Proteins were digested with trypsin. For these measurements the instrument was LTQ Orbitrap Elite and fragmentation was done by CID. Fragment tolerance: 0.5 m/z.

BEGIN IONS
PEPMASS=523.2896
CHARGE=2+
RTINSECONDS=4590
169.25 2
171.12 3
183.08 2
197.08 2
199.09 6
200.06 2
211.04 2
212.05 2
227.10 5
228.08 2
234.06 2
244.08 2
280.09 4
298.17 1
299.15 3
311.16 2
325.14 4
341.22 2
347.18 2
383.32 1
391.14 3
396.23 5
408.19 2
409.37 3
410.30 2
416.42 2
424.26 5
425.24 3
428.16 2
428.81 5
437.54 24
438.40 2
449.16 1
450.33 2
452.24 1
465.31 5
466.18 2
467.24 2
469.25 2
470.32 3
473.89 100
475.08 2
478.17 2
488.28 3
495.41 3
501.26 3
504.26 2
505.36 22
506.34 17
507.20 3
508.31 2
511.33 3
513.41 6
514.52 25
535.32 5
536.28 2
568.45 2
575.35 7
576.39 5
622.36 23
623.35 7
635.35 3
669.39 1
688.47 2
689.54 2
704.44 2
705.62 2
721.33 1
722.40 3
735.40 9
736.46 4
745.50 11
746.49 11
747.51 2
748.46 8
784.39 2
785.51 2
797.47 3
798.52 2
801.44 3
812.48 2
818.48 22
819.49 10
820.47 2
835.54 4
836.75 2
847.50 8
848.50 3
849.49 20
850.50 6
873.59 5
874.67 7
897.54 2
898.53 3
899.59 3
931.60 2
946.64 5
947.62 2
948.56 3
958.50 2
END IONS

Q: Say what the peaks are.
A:
y5	535.32
y6 +S	622.36
y7 +L	735.40
y8 +N	849.49
y9^2 +P	473.89
b4	424.26
b5 +S	511.33
a4	396.23
precursor-H2O^2	514.52
y5+i	536.28
y6+i	623.35
y7+i	736.46
y8+i	850.50

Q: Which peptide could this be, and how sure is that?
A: VPNLSGMLSK (99%)